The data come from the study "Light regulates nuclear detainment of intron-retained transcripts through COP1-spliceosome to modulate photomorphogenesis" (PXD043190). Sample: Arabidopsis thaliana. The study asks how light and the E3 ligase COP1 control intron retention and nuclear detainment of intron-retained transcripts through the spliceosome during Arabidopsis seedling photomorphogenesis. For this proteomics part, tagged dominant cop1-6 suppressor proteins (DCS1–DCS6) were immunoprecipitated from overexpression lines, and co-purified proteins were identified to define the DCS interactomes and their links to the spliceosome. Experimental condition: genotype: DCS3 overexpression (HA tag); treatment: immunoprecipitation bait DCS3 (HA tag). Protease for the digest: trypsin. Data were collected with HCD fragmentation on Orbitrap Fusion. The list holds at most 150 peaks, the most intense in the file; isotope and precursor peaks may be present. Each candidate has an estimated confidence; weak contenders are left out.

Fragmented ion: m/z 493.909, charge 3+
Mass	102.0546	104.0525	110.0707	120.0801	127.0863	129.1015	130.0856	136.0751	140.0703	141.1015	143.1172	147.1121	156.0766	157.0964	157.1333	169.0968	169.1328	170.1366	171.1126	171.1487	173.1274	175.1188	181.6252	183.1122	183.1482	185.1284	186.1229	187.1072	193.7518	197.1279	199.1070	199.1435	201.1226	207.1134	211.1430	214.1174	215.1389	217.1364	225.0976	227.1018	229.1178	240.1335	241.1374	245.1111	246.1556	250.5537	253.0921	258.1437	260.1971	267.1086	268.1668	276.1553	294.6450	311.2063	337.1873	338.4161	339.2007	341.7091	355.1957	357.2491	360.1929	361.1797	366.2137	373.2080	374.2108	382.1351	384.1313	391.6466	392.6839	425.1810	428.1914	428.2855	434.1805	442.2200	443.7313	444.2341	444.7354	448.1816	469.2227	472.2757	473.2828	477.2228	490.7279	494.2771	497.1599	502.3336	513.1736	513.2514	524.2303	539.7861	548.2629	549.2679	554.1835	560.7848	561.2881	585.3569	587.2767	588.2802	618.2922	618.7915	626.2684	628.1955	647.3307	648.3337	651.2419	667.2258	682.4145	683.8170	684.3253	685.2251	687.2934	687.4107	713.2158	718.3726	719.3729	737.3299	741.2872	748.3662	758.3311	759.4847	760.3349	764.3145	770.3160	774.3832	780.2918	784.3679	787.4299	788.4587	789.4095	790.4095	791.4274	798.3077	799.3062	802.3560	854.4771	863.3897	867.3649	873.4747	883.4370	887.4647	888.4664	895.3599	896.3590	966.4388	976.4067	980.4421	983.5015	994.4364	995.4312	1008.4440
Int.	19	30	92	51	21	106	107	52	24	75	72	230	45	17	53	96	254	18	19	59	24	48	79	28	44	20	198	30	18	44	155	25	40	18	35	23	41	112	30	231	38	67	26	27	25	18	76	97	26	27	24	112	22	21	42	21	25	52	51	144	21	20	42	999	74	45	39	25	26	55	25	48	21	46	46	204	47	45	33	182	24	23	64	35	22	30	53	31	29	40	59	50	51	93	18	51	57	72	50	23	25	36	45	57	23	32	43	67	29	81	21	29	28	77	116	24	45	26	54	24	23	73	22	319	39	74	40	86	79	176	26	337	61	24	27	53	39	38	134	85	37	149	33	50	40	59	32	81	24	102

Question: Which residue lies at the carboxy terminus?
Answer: Lysine, symbol K.

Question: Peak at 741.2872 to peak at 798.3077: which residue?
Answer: The distance between the peaks is 57.0205, which fits the residue mass of glycine (G), 57.0215.

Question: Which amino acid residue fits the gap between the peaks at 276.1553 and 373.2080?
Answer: The step is 97.0527; proline (P) has residue mass 97.0528 and matches it.

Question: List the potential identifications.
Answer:
- LMDHEDGPLVPEK, probability 99%

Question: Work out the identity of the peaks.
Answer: 102.0546: imm E; 104.0525: imm M; 110.0707: imm H; 129.1015: y1-H2O; 130.0856: y1-NH3; 147.1121: y1; 187.1072: y3++; 217.1364: a2; 258.1437: y2-H2O; 268.1668: int(GPL); 276.1553: y2; 341.7091: y6++; 355.1957: y3-H2O; 373.2080: y3; 374.2108: y3 13C; 382.1351: int(DHE); 384.1313: int(MDH); 448.1816: b8++; 472.2757: y4; 473.2828: y4 13C; 497.1599: int(DHED); 513.1736: int(MDHE); 560.7848: y10++; 561.2881: y10++ 13C; 585.3569: y5; 618.2922: y11++; 618.7915: y11++ 13C; 682.4145: y6; 683.8170: y12++; 741.2872: b6; 770.3160: a7; 780.2918: b7-H2O; 798.3077: b7; 799.3062: b7 13C; 867.3649: a8; 895.3599: b8; 896.3590: b8 13C; 980.4421: a9; 983.5015: y9; 1008.4440: b9

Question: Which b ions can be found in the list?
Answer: b6, b7, b8 and b9.